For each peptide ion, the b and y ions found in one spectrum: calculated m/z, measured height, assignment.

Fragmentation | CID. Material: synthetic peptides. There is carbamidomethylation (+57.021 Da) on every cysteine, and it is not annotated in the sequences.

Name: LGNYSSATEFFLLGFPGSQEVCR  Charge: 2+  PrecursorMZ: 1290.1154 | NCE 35
(434.218 1) <y(3)>
(535.251 1) <b(5)>
(563.261 2) <y(4)>
(622.283 1) <b(6)>
(625.303 1) <y(11) 2+>
(691.319 2) <y(5)>
(693.320 1) <b(7)>
(755.380 1) <y(13) 2+>
(778.351 3) <y(6)>
(794.368 1) <b(8)>
(835.373 3) <y(7)>
(893.435 1) <y(15) 2+>
(923.411 2) <b(9)>
(932.425 100) <y(8)>
(979.477 1) <y(17) 2+>
(1066.510 1) <y(19) 2+>
(1070.479 3) <b(10)>
(1079.494 23) <y(9)>
(1136.515 80) <y(10)>
(1148.041 1) <y(20) 2+>
(1217.547 6) <b(11)>
(1233.573 1) <y(22) 2+>
(1249.599 28) <y(11)>
(1330.631 8) <b(12)>
(1362.683 18) <y(12)>
(1443.715 16) <b(13)>
(1500.737 7) <b(14)>
(1509.752 12) <y(13)>
(1647.805 21) <b(15)>
(1656.820 9) <y(14)>
(1744.858 1) <b(16)>
(1785.863 3) <y(15)>
(1801.880 1) <b(17)>
(1886.911 4) <y(16)>
(1888.912 2) <b(18)>
(1957.948 1) <y(17)>

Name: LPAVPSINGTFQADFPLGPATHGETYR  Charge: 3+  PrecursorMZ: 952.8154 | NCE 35
(282.181 1) <b(3)>
(313.151 1) <y(5) 2+>
(338.182 1) <y(2)>
(381.250 5) <b(4)>
(432.204 1) <y(7) 2+>
(439.230 1) <y(3)>
(478.302 1) <b(5)>
(516.249 1) <y(9) 2+>
(544.760 3) <y(10) 2+>
(565.334 1) <b(6)>
(568.273 1) <y(4)>
(601.302 1) <y(11) 2+>
(625.294 2) <y(5)>
(649.828 6) <y(12) 2+>
(678.419 1) <b(7)>
(723.362 7) <y(13) 2+>
(762.353 2) <y(6)>
(780.876 1) <y(14) 2+>
(792.461 1) <b(8)>
(816.394 1) <y(15) 2+>
(849.483 1) <b(9)>
(863.401 1) <y(7)>
(880.424 1) <y(16) 2+>
(934.438 1) <y(8)>
(1004.482 1) <y(18) 2+>
(1031.490 8) <y(9)>
(1088.512 4) <y(10)>
(1090.014 4) <y(20) 2+>
(1097.599 1) <b(11)>
(1145.087 1) <b(23) 2+>
(1146.556 1) <y(21) 2+>
(1190.072 2) <y(22) 2+>
(1201.596 2) <y(11)>
(1209.608 1) <b(24) 2+>
(1225.658 1) <b(12)>
(1238.598 100) <y(23) 2+>
(1260.132 1) <b(25) 2+>
(1288.132 2) <y(24) 2+>
(1296.695 1) <b(13)>
(1298.649 6) <y(12)>
(1323.651 6) <y(25) 2+>
(1341.664 1) <b(26) 2+>
(1372.177 1) <y(26) 2+>
(1411.722 4) <b(14)>
(1445.717 3) <y(13)>
(1558.790 3) <b(15)>
(1560.744 1) <y(14)>
(1631.781 1) <y(15)>
(1759.840 1) <y(16)>
(1768.927 1) <b(17)>
(1825.948 1) <b(18)>
(1906.908 1) <y(17)>

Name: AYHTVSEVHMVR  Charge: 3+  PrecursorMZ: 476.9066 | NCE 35
(175.119 5) <y(1)>
(203.118 1) <y(3) 2+>
(235.108 9) <b(2)>
(237.111 6) <b(4) 2+>
(271.647 42) <y(4) 2+>
(274.187 7) <y(2)>
(286.645 1) <b(5) 2+>
(321.181 73) <y(5) 2+>
(330.161 2) <b(6) 2+>
(372.167 27) <b(3)>
(385.703 5) <y(6) 2+>
(405.228 45) <y(3)>
(429.219 26) <y(7) 2+>
(444.217 6) <b(8) 2+>
(473.214 1) <b(4)>
(512.746 15) <b(9) 2+>
(529.277 100) <y(9) 2+>
(542.287 31) <y(4)>
(572.283 5) <b(5)>
(578.266 5) <b(10) 2+>
(597.806 82) <y(10) 2+>
(627.800 3) <b(11) 2+>
(641.355 9) <y(5)>
(659.315 3) <b(6)>
(679.338 4) <y(11) 2+>
(770.398 20) <y(6)>
(788.357 17) <b(7)>
(857.430 9) <y(7)>
(887.426 9) <b(8)>
(956.498 3) <y(8)>
(1024.485 1) <b(9)>
(1057.546 1) <y(9)>

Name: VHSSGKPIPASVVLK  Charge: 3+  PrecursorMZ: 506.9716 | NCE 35
(147.113 1) <y(1)>
(180.136 1) <y(3) 2+>
(237.135 20) <b(2)>
(260.197 1) <y(2)>
(273.186 1) <y(5) 2+>
(298.661 1) <b(6) 2+>
(324.167 3) <b(3)>
(347.188 2) <b(7) 2+>
(357.231 29) <y(7) 2+>
(359.265 2) <y(3)>
(403.730 31) <b(8) 2+>
(411.199 1) <b(4)>
(413.773 1) <y(8) 2+>
(452.256 2) <b(9) 2+>
(458.334 1) <y(4)>
(462.300 6) <y(9) 2+>
(468.220 9) <b(5)>
(487.775 1) <b(10) 2+>
(526.347 1) <y(10) 2+>
(531.291 1) <b(11) 2+>
(545.366 2) <y(5)>
(554.858 1) <y(11) 2+>
(580.825 2) <b(12) 2+>
(596.315 8) <b(6)>
(598.374 8) <y(12) 2+>
(616.403 3) <y(6)>
(630.359 6) <b(13) 2+>
(641.890 100) <y(13) 2+>
(686.901 8) <b(14) 2+>
(693.368 1) <b(7)>
(710.420 2) <y(14) 2+>
(713.456 52) <y(7)>
(806.452 7) <b(8)>
(826.540 1) <y(8)>
(923.592 8) <y(9)>
(974.542 1) <b(10)>
(1061.574 1) <b(11)>
(1160.642 1) <b(12)>
(1195.741 1) <y(12)>

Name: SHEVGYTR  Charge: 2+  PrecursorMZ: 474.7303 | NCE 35
(175.119 2) <y(1)>
(225.098 54) <b(2)>
(227.108 1) <b(4) 2+>
(276.167 3) <y(2)>
(298.164 1) <y(5) 2+>
(337.151 1) <b(6) 2+>
(354.141 32) <b(3)>
(362.685 1) <y(6) 2+>
(387.674 1) <b(7) 2+>
(431.214 27) <y(7) 2+>
(439.230 4) <y(3)>
(453.209 18) <b(4)>
(496.251 33) <y(4)>
(510.231 2) <b(5)>
(595.320 50) <y(5)>
(673.294 2) <b(6)>
(724.362 100) <y(6)>
(774.342 2) <b(7)>
(861.421 1) <y(7)>

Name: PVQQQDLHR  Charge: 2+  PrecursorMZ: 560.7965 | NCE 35
(175.119 38) <y(1)>
(197.128 22) <b(2)>
(312.178 36) <y(2)>
(325.187 36) <b(3)>
(334.677 4) <y(5) 2+>
(398.707 4) <y(6) 2+>
(425.262 66) <y(3)>
(462.736 69) <y(7) 2+>
(473.741 9) <b(8) 2+>
(512.270 83) <y(8) 2+>
(540.289 65) <y(4)>
(581.304 14) <b(5)>
(668.347 63) <y(5)>
(696.331 34) <b(6)>
(796.406 100) <y(6)>
(809.415 15) <b(7)>
(924.465 99) <y(7)>
(946.474 54) <b(8)>
(1023.533 5) <y(8)>

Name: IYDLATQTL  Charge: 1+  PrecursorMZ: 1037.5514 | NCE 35
(361.208 2) <y(3)>
(392.182 13) <b(3)>
(462.256 9) <y(4)>
(505.266 5) <b(4)>
(533.293 7) <y(5)>
(576.303 33) <b(5)>
(646.377 9) <y(6)>
(677.350 33) <b(6)>
(761.404 7) <y(7)>
(805.409 100) <b(7)>
(906.457 90) <b(8)>
(924.467 2) <y(8)>

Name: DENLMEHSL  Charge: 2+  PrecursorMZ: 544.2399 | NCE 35
(219.134 4) <y(2)>
(243.121 3) <y(4) 2+>
(245.077 33) <b(2)>
(356.193 29) <y(3)>
(359.120 32) <b(3)>
(365.184 1) <y(6) 2+>
(422.205 13) <y(7) 2+>
(435.177 3) <b(7) 2+>
(472.204 53) <b(4)>
(478.693 50) <b(8) 2+>
(485.235 42) <y(4)>
(486.726 13) <y(8) 2+>
(603.244 22) <b(5)>
(616.276 100) <y(5)>
(729.360 23) <y(6)>
(732.287 15) <b(6)>
(843.403 56) <y(7)>
(869.346 8) <b(7)>
(956.378 7) <b(8)>
(972.445 1) <y(8)>

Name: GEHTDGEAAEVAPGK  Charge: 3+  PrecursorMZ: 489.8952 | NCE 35
(147.113 1) <y(1)>
(151.097 1) <y(3) 2+>
(187.071 3) <b(2)>
(204.134 3) <y(2)>
(213.093 1) <b(4) 2+>
(236.150 3) <y(5) 2+>
(299.117 1) <b(6) 2+>
(300.671 8) <y(6) 2+>
(301.187 45) <y(3)>
(324.130 1) <b(3)>
(336.190 27) <y(7) 2+>
(363.638 8) <b(7) 2+>
(372.224 85) <y(4)>
(399.157 24) <b(8) 2+>
(425.178 2) <b(4)>
(434.675 100) <b(9) 2+>
(436.230 2) <y(9) 2+>
(464.740 5) <y(10) 2+>
(471.293 78) <y(5)>
(499.197 39) <b(10) 2+>
(522.254 3) <y(11) 2+>
(540.205 22) <b(5)>
(548.731 61) <b(11) 2+>
(572.778 1) <y(12) 2+>
(584.249 63) <b(12) 2+>
(597.226 1) <b(6)>
(600.335 75) <y(6)>
(632.776 2) <b(13) 2+>
(641.307 5) <y(13) 2+>
(661.286 87) <b(14) 2+>
(671.372 20) <y(7)>
(726.269 16) <b(7)>
(742.409 5) <y(8)>
(797.306 27) <b(8)>
(868.343 13) <b(9)>
(928.473 1) <y(10)>
(997.386 8) <b(10)>
(1096.454 1) <b(11)>

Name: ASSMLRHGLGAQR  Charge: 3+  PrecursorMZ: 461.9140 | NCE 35
(152.092 1) <y(2) 2+>
(159.076 4) <b(2)>
(175.119 1) <y(1)>
(216.122 1) <y(4) 2+>
(246.108 1) <b(3)>
(272.664 1) <y(5) 2+>
(301.174 2) <y(6) 2+>
(303.178 1) <y(2)>
(369.704 5) <y(7) 2+>
(374.215 3) <y(3)>
(377.149 1) <b(4)>
(392.200 9) <b(7) 2+>
(420.711 9) <b(8) 2+>
(431.236 19) <y(4)>
(447.754 12) <y(8) 2+>
(477.253 11) <b(9) 2+>
(490.233 1) <b(5)>
(504.297 30) <y(9) 2+>
(505.764 3) <b(10) 2+>
(541.282 1) <b(11) 2+>
(544.320 4) <y(5)>
(569.817 29) <y(10) 2+>
(601.342 13) <y(6)>
(605.311 4) <b(12) 2+>
(613.333 100) <y(11) 2+>
(646.334 3) <b(6)>
(656.849 26) <y(12) 2+>
(738.401 2) <y(7)>
(783.393 2) <b(7)>
(840.414 1) <b(8)>